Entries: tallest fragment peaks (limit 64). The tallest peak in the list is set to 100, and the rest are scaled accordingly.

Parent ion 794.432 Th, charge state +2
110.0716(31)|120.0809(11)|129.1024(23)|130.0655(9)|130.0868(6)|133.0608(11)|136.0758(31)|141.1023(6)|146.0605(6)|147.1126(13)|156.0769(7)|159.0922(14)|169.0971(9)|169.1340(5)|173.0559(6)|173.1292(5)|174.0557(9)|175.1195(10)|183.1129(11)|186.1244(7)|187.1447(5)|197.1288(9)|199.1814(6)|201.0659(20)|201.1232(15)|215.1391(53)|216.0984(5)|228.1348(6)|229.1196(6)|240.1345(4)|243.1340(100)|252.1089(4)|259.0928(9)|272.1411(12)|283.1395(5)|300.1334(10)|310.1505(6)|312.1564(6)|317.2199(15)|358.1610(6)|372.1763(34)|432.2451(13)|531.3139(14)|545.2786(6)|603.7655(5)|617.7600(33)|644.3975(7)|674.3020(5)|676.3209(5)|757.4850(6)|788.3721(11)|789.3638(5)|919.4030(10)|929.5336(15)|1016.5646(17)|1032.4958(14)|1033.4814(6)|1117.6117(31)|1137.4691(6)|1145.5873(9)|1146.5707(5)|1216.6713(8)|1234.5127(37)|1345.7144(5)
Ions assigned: {"147.1126": "y1", "317.2199": "y3", "432.2451": "y4", "531.3139": "y5", "644.3975": "y6", "757.4850": "y7", "929.5336": "y9", "1016.5646": "y10", "1117.6117": "y11", "1216.6713": "y12", "1345.7144": "y13", "243.1340": "b2", "372.1763": "b3", "129.1024": "y1-H2O", "130.0868": "y1-NH3", "215.1391": "a2", "173.0559": "internal GD", "173.1292": "internal VT-CO", "183.1129": "internal VT-H2O", "201.1232": "internal VT", "229.1196": "internal EV", "259.0928": "internal EE", "358.1610": "internal EEV"}
Candidate sequences: {"LEEVTSGDLIVDGLK": "very strong"}
Modifications: none; Chemical formula: C69H118N16O26; Monoisotopic mass: 1586.8403 Da; Bonds covered: 11 of 14; Measured neutral mass: 1586.849 Da; Residues the ladder does not order: L1-E2, G7-D8, G13-L14

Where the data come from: Digestion enzyme: trypsin. MS/MS on Q Exactive, fragmentation by HCD.